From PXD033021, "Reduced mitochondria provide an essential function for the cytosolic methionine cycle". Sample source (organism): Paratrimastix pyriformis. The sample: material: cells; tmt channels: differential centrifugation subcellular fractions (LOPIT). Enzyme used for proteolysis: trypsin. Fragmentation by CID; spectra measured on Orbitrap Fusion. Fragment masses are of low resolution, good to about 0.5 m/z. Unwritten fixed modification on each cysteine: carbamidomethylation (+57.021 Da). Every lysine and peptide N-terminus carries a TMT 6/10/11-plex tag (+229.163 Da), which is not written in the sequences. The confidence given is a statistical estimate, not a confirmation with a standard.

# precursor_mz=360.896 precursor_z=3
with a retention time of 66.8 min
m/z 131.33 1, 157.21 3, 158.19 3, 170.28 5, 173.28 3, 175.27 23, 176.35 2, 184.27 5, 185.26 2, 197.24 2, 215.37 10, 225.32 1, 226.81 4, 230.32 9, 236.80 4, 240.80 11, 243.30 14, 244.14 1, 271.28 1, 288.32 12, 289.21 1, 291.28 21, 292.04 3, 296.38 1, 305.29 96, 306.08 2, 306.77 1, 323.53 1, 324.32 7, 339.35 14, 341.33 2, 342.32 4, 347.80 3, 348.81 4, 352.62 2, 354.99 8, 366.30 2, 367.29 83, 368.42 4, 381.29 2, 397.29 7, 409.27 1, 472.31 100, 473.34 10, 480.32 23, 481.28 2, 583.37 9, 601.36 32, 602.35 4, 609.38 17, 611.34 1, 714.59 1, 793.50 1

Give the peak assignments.
y1 +R at 175.27, y2 +L at 288.32, b5 at 793.50, b5++ at 397.29, y1-H2O at 157.21, y1-NH3 at 158.19, y3-NH3 at 342.32, y5++ or b3++ at 305.29, y4 or b2 at 472.31, b3 or y5 at 609.38

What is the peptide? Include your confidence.
LEHLALR (90%)

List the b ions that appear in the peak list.
b5.

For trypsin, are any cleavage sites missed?
No, none.

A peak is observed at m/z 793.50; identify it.
The peak at m/z 793.50 comes from b5, that is, the first 5 residues (LEHLA), charge 1+.

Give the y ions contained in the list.
y1 and y2.